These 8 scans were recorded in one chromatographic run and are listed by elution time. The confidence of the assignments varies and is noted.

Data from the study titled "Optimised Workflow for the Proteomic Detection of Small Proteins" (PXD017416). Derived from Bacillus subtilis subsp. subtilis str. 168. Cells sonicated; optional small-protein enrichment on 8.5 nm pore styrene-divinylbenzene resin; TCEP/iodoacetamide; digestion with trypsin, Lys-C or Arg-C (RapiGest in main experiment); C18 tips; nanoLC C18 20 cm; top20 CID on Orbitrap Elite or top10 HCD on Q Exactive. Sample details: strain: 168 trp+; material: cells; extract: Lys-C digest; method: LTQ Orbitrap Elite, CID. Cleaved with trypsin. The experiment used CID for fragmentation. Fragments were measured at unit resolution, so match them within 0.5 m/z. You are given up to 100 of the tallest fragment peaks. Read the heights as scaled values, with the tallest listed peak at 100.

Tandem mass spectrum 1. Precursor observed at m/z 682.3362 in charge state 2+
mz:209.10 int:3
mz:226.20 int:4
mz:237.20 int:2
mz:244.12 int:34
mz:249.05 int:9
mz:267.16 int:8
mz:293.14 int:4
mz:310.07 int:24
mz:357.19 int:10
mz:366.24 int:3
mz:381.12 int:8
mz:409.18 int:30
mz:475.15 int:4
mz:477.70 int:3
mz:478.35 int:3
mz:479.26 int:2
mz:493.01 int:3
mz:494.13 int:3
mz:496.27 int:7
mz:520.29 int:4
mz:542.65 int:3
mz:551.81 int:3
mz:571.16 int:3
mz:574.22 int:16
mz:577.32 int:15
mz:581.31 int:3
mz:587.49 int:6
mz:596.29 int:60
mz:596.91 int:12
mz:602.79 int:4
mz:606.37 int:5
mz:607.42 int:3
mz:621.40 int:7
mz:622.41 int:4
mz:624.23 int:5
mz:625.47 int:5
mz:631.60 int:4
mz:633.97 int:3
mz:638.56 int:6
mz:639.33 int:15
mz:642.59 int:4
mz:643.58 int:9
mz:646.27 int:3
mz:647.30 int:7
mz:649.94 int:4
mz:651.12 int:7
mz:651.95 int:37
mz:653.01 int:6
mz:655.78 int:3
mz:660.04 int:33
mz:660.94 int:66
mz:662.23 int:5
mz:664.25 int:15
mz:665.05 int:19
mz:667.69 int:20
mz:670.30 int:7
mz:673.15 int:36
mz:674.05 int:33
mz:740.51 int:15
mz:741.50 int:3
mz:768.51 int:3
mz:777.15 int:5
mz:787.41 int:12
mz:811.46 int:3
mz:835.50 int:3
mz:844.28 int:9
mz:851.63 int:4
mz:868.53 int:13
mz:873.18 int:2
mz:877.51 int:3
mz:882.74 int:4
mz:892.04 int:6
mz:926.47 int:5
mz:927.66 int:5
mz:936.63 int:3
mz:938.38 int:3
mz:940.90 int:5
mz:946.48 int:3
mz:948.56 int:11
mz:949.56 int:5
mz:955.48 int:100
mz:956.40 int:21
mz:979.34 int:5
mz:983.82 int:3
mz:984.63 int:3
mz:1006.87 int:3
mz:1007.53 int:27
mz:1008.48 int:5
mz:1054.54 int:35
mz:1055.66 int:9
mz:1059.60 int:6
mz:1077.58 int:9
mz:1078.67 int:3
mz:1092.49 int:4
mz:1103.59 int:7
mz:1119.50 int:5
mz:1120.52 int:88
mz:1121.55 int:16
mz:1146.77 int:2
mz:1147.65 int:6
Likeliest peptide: [Carbamyl]-EHVSQYGYIPK
Probability: 90%
Matched peaks: y2-H2O (226.20); y2 (244.12); b2 (310.07); y3 (357.19); a3 (381.12); b3 (409.18); b4 (496.27); y4 (520.29); y5 (577.32); y10^2+ (596.29); b5 (624.23); p-H2O^2+ (673.15); y6 (740.51); y6 iso1 (741.50); b6 (787.41); b7 (844.28); y7 (868.53); y8 (955.48); y8 iso1 (956.40); b8 (1007.53); b8 iso1 (1008.48); y9 (1054.54); y9 iso1 (1055.66); a9 (1092.49); b9 (1120.52); b9 iso1 (1121.55)

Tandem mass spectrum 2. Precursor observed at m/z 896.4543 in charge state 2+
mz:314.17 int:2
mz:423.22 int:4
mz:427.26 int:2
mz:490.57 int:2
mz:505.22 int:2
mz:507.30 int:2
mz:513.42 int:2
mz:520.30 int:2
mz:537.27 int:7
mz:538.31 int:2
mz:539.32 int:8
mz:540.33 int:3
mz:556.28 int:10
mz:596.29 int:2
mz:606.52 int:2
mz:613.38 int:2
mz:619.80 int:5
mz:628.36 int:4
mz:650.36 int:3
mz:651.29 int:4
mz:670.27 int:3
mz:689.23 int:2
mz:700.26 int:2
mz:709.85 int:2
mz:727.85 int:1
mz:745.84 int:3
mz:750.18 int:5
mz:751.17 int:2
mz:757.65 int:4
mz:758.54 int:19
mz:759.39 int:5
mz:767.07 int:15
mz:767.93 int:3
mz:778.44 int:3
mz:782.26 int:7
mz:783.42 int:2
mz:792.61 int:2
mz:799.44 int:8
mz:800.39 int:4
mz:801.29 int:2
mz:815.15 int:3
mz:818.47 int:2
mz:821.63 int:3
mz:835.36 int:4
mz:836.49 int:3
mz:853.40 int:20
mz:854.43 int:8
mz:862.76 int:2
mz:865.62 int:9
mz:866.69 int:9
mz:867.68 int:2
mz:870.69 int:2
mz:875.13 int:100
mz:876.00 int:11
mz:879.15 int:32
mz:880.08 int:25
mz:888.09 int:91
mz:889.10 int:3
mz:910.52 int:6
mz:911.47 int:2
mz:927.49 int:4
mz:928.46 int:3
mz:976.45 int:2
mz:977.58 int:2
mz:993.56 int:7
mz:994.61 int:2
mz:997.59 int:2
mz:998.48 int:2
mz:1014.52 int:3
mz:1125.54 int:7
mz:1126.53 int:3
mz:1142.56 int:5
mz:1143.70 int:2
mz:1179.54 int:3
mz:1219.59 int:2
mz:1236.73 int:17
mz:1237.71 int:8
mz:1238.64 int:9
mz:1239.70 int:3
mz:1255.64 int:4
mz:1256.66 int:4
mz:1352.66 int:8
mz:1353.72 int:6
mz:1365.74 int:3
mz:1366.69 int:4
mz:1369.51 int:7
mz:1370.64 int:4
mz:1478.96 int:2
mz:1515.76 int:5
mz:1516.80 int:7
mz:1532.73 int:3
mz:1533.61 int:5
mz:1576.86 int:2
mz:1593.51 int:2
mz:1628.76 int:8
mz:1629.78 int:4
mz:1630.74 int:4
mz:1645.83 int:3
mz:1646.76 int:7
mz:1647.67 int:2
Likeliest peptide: [Carbamyl]-RNIEGGEQSQLNYLK
Probability: 80%
Could also be: something else [20%]
Matched peaks: y3 (423.22); y4-NH3 (520.30); y4 (537.27); b4-NH3 (539.32); b4-NH3 iso1 (540.33); b4 (556.28); y5 (650.36); b6 (670.27); b13^2+ (767.07); y6 (778.44); b7 (799.44); b7 iso1 (800.39); y7 (865.62); b8-NH3 (910.52); b8-NH3 iso1 (911.47); b8 (927.49); y8-NH3 (976.45); y8 (993.56); y8 iso1 (994.61); b9-NH3 (997.59); b9-NH3 iso1 (998.48); b9 (1014.52); b10-NH3 (1125.54); b10-NH3 iso1 (1126.53); b10 (1142.56); b10 iso1 (1143.70); y10 (1179.54); y11 (1236.73); b11-NH3 (1238.64); b11-NH3 iso1 (1239.70); b11 (1255.64); b12-NH3 (1352.66); b12-NH3 iso1 (1353.72); y12 (1365.74); b13-NH3 (1515.76); b13 (1532.73); b14-NH3 (1628.76); b14-NH3 iso1 (1629.78); b14 (1645.83)

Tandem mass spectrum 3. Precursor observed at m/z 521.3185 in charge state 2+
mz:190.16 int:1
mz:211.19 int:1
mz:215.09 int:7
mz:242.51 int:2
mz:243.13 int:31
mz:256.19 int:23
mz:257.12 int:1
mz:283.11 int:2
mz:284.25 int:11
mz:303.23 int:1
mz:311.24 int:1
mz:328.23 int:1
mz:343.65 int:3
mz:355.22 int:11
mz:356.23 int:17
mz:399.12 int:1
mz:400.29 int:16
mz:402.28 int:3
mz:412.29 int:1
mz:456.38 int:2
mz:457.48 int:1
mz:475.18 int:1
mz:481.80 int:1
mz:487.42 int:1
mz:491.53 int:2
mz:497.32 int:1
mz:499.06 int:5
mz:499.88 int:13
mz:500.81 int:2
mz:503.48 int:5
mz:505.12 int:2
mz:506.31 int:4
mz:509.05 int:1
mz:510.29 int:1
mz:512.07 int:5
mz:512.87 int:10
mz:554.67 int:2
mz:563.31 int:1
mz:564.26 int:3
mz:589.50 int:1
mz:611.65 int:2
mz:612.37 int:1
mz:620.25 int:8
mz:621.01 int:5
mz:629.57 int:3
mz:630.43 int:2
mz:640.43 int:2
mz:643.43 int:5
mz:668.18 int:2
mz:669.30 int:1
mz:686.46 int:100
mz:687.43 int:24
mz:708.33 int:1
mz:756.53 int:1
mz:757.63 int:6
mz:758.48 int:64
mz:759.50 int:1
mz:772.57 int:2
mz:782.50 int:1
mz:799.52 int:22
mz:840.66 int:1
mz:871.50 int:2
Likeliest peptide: unknown

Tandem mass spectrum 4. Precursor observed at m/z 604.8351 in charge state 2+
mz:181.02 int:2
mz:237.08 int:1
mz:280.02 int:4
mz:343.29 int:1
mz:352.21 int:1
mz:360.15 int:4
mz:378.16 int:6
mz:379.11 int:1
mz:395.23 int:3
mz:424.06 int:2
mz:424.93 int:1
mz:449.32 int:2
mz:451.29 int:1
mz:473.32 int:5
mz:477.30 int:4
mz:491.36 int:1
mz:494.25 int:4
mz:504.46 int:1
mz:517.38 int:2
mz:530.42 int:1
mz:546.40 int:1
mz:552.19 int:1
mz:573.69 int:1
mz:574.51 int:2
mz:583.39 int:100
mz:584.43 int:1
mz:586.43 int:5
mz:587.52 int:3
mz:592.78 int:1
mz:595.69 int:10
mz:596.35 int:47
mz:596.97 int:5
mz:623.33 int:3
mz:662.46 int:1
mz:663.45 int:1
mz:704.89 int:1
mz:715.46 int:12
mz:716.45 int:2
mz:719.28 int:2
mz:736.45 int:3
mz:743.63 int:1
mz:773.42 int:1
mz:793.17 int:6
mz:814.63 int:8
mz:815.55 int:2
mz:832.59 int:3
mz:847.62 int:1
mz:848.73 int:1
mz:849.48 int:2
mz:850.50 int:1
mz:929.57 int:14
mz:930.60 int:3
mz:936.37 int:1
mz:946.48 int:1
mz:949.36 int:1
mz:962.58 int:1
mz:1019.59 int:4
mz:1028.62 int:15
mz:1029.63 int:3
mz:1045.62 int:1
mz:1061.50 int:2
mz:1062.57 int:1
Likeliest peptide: [Carbamyl]-HVDVEIINVK
Probability: 45%
Could also be: [Carbamyl]-HVDVEILNVK [45%]
Mass alone cannot separate the I and L versions.
Matched peaks (top candidate): b2 (280.02); y3 (360.15); b3-NH3 (378.16); b3-NH3 iso1 (379.11); b3 (395.23); y4 (473.32); b4 (494.25); y5 (586.43); p-H2O^2+ (595.69); b5 (623.33); y6 (715.46); y6 iso1 (716.45); b6 (736.45); y7 (814.63); y7 iso1 (815.55); b7 (849.48); b7 iso1 (850.50); y8 (929.57); y8 iso1 (930.60); y9 (1028.62); y9 iso1 (1029.63)

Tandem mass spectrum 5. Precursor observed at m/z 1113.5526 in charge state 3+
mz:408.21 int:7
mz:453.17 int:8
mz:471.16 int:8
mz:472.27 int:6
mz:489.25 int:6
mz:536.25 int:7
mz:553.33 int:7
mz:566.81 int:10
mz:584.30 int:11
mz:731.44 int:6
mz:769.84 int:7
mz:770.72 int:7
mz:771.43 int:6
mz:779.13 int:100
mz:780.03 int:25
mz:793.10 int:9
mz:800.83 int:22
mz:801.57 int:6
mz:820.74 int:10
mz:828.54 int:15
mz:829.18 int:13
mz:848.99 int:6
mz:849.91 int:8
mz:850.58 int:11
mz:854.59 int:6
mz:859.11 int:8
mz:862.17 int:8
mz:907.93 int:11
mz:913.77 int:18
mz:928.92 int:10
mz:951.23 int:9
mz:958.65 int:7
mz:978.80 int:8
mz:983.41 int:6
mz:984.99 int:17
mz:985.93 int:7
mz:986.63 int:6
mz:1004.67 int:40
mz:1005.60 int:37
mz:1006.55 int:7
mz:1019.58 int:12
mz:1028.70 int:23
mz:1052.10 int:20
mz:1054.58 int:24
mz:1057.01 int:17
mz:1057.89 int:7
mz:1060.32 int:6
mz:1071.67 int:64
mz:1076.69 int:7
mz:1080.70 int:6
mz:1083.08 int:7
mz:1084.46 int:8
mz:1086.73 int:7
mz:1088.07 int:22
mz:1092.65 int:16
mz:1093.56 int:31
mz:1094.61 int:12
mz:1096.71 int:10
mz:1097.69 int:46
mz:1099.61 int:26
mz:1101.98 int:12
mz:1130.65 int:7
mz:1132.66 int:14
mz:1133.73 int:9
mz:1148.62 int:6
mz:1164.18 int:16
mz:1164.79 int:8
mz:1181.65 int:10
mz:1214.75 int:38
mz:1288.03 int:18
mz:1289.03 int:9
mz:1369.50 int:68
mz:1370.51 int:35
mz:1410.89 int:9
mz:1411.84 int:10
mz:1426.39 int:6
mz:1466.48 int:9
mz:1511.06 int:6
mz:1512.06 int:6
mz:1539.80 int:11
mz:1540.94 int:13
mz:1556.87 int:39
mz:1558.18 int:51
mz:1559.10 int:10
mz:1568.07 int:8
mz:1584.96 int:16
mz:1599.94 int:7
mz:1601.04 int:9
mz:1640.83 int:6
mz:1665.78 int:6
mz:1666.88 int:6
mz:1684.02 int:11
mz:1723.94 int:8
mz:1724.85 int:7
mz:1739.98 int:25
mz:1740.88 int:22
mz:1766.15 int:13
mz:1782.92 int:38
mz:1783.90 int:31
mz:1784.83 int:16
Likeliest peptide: [Carbamyl]-QTDTIYFTSHMDTVVPGNGVKPVVENGYVK
Probability: 35%
Could also be: something else [65%]
Matched peaks: b4 (489.25); b5-H2O (584.30); y15^2+ (779.13); b13^2+ (793.10); y16^2+ (828.54); y24^3+ (859.11); y18^2+ (928.92); y26^3+ (951.23); y27^3+ (984.99); y9 (1004.67); b19^2+ (1054.58); y29^3+ (1057.01); y10 (1132.66); y10 iso1 (1133.73); y24^2+ (1288.03); y25^2+ (1369.50); y15 (1556.87); b14-H2O (1665.78); b14 (1684.02); b15 (1782.92); b15 iso1 (1783.90)

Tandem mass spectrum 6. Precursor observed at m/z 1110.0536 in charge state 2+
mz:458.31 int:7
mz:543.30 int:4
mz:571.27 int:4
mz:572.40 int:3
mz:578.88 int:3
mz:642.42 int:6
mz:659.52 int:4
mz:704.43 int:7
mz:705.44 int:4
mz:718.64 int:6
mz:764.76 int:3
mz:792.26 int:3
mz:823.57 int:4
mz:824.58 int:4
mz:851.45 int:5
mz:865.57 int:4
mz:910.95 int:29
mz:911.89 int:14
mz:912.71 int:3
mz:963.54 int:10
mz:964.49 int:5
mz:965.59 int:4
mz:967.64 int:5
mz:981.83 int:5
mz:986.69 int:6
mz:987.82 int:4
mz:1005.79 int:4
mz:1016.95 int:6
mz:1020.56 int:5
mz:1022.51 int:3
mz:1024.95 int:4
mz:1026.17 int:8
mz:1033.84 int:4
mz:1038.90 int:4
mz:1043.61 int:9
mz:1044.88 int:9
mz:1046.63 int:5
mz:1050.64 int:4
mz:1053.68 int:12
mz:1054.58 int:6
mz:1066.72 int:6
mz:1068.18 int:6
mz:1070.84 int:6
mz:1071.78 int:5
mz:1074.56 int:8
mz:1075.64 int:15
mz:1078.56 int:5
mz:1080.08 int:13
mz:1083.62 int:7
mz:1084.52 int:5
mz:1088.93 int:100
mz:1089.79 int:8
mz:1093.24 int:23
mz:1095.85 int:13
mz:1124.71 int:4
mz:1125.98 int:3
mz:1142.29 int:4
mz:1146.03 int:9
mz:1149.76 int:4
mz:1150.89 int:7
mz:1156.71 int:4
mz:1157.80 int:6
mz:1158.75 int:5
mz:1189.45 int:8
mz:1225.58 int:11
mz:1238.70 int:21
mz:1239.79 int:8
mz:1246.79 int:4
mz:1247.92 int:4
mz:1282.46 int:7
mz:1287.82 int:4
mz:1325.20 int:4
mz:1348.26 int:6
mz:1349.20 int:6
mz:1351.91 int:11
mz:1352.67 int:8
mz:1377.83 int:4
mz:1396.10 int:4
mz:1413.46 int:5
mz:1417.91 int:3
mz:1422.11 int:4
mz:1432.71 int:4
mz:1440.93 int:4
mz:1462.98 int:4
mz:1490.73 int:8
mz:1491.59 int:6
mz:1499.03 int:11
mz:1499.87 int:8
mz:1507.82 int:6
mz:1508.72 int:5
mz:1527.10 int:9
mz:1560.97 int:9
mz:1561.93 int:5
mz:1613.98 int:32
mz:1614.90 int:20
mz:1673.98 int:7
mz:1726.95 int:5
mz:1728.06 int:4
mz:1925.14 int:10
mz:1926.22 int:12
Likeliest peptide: [Carbamyl]-HNPTIDFLNASTFSELIEK
Probability: 90%
Matched peaks: b6-NH3 (704.43); b6-NH3 iso1 (705.44); y6 (718.64); b7-NH3 (851.45); y7 (865.57); b8 (981.83); y9 (1053.68); y9 iso1 (1054.58); b9-NH3 (1078.56); b9 (1095.85); y10 (1124.71); b10-NH3 (1149.76); y11 (1238.70); y11 iso1 (1239.79); y12 (1351.91); y13 (1499.03); y13 iso1 (1499.87); a14 (1560.97); y14 (1613.98); y14 iso1 (1614.90); y15 (1726.95); y15 iso1 (1728.06); y17 (1925.14); y17 iso1 (1926.22)

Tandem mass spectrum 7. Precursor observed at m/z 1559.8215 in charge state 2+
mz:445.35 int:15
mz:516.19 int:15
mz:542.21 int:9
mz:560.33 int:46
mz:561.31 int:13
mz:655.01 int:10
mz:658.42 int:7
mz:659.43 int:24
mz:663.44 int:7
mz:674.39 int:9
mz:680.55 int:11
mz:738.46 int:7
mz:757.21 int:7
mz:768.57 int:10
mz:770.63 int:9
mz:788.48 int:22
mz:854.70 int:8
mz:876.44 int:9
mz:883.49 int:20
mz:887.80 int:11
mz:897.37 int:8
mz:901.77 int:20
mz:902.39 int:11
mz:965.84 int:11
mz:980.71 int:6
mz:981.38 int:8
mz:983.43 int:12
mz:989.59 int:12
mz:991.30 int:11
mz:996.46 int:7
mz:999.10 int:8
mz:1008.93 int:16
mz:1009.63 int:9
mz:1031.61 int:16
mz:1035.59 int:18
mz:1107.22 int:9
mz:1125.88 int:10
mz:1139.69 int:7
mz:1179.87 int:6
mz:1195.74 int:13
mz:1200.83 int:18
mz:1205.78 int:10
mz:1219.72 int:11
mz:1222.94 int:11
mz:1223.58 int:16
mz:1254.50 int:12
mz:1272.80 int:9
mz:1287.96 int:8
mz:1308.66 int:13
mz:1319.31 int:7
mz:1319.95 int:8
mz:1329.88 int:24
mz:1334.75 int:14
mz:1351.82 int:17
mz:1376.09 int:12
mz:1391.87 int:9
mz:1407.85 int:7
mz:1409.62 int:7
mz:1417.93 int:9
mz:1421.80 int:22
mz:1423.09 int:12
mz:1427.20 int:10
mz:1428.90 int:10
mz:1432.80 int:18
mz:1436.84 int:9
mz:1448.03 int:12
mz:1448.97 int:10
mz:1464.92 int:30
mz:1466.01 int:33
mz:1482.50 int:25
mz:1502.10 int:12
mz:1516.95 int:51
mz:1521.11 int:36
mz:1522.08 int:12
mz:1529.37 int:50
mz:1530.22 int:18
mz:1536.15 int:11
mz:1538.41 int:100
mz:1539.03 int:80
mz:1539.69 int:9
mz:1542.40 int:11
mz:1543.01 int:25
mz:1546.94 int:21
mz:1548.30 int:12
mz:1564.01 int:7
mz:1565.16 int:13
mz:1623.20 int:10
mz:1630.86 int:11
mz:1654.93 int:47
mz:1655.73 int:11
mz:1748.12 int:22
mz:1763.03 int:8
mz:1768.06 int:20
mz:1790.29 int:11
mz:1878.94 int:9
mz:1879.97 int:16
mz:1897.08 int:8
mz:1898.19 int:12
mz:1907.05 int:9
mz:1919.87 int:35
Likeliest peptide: [Carbamyl]-LVLNVGYSHPVEIVPEEGIEIEVPSQTK
Probability: 35%
Could also be: something else [65%]
Matched peaks: y4-H2O (445.35); y5 (560.33); y5 iso1 (561.31); y6 (659.43); y7 (788.48); y8 (901.77); b9-NH3 (1009.63); y11 (1200.83); b11-NH3 (1205.78); b11 (1222.94); b24-H2O^2+ (1319.95); y12 (1329.88); b12-NH3 (1334.75); b12 (1351.82); y25^2+ (1376.09); a13 (1436.84); b13 (1464.92); b13 iso1 (1466.01); b14-NH3 (1546.94); b14 (1564.01); y15 (1654.93); y15 iso1 (1655.73); y16 (1768.06); y17 (1897.08)

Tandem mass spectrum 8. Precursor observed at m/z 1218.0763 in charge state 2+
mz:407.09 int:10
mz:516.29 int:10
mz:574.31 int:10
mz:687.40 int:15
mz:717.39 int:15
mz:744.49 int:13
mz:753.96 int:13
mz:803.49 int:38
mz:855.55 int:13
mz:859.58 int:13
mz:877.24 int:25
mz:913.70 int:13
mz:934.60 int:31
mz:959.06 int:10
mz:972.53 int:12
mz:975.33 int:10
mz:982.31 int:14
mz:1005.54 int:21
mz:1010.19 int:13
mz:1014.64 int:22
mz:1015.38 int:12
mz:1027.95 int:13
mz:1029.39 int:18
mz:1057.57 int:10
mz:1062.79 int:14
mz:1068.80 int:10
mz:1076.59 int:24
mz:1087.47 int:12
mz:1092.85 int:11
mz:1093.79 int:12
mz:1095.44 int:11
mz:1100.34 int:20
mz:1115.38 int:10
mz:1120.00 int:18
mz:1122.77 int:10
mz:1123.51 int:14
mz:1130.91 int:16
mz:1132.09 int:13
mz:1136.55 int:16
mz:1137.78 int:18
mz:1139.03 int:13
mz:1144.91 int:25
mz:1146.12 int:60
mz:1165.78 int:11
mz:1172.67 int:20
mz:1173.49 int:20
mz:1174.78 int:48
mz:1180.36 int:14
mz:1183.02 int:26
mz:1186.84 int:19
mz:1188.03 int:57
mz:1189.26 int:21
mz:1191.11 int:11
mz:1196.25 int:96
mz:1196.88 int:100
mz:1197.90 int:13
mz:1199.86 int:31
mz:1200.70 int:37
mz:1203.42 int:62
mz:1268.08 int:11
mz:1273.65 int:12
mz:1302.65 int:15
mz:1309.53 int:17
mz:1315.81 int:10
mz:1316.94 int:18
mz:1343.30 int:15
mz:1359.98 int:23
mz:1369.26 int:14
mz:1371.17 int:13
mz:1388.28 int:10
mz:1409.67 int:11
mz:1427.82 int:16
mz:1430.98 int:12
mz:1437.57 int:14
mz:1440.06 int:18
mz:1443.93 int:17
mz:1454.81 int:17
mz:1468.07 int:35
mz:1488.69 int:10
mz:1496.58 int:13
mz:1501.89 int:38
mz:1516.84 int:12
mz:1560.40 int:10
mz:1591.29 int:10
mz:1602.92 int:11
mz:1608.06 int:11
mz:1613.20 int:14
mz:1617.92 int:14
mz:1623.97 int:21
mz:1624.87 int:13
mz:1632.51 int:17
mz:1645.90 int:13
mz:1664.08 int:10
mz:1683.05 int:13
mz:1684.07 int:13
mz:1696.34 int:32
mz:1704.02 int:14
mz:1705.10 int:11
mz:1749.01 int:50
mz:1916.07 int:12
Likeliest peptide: [Carbamyl]-TGEAGDLPYEILQAMGDQENIK
Probability: 40%
Could also be: something else [60%]
Matched peaks: b6 (574.31); b7 (687.40); y7 (803.49); y8 (934.60); y9 (1005.54); b10 (1076.59); y21^2+ (1146.12); b14 (1501.89); y15 (1749.01)